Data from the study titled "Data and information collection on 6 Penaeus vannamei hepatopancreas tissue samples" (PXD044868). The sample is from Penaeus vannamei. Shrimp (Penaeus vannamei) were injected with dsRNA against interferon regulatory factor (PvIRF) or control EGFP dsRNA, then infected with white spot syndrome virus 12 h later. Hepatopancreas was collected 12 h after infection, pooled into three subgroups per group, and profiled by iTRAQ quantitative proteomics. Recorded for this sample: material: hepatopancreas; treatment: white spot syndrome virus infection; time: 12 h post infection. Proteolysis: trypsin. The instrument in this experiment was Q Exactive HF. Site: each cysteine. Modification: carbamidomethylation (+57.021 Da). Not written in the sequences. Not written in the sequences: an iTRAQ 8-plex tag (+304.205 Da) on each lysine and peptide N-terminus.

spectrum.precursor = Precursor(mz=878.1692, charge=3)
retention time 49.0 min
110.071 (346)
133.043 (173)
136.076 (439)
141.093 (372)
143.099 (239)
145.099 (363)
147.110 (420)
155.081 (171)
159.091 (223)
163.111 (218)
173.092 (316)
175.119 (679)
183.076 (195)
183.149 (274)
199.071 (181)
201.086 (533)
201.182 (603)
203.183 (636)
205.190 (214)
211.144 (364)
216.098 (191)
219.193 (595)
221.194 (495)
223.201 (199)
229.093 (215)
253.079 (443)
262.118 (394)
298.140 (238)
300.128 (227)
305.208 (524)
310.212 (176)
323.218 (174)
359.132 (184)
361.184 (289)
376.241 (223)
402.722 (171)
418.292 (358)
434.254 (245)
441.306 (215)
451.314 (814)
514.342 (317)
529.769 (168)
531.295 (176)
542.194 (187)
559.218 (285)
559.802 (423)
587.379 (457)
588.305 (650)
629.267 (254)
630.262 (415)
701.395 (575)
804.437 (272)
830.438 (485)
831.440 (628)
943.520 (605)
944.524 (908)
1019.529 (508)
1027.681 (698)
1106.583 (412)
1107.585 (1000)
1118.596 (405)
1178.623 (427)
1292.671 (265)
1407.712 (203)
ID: ELGAESQVVECVPGKPIVL (80%); another sequence or form (20%)
Precursor neutral mass: 2631.486 Da
Annotated peaks:
| m/z | ion |
|---|---|
| 133.043 | imm(C(cam)) |
| 434.254 | b1+ |
| 441.306 | y4+ |
| 514.342 | y7++ |
| 804.437 | b5+ |
| 1019.529 | b7+ |
| 1027.681 | y7+ |
| 1118.596 | b8+ |